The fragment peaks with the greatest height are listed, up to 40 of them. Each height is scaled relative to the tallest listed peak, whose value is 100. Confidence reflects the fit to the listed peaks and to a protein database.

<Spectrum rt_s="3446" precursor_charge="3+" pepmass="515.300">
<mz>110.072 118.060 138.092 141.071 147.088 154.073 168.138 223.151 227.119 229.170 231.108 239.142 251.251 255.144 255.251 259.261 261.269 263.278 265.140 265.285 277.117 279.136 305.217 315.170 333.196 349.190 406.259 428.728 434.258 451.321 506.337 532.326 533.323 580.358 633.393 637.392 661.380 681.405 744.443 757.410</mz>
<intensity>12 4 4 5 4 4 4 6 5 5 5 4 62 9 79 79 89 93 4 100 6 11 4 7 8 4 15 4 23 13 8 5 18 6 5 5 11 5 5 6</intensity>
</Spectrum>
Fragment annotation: 451.321 y1 +K[TMTpro], 580.358 y2 +E, 681.405 y3 +T, 434.258 b1 +[TMTpro]-E, 533.323 b2 +V, 661.380 b3 +Q, 406.259 a1, 633.393 a3
Top candidate: [TMTpro]-EVQTTTEK[TMTpro] - 0.90
Mods: a TMTpro tag on the N-terminus and a TMTpro tag on K8
Formula: C54[13C]14H116N12[15N]4O23
Theoretical neutral mass: 1542.8750 Da
Share of listed intensity explained: 13%
Backbone bonds with an ion: 6 of 7

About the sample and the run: Material from Cricetulus griseus was analysed. Sample details: run type: fraction series; strain: CHO-K1 GS; material: cells; extract: tryptic peptides, high pH reversed-phase fraction; fraction: fraction 1. Proteins were digested with trypsin. Run on timsTOF Pro.